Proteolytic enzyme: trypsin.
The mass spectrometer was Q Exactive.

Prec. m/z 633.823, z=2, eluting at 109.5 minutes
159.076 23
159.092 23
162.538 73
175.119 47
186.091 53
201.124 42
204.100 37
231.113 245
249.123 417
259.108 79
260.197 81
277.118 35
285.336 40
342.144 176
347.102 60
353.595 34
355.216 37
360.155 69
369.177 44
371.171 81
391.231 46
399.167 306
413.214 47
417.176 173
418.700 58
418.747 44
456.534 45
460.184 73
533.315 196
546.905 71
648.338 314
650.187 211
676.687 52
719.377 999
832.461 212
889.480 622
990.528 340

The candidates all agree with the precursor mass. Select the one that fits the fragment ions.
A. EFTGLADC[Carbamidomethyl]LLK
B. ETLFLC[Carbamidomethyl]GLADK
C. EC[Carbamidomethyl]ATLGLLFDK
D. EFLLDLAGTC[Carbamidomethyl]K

A, namely EFTGLADC[Carbamidomethyl]LLK.

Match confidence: 0.99
Peak identities:
m/z 260.197: y2 +LK
m/z 533.315: y4 +C[Carbamidomethyl]L
m/z 648.338: y5 +D
m/z 719.377: y6 +A
m/z 832.461: y7 +L
m/z 889.480: y8 +G
m/z 990.528: y9 +T
m/z 277.118: b2 +EF
m/z 259.108: b2-18
m/z 360.155: b3-18
m/z 417.176: b4-18
m/z 249.123: a2
m/z 159.076: internal TG
m/z 347.102: internal ADC[Carbamidomethyl]
m/z 460.184: internal LADC[Carbamidomethyl]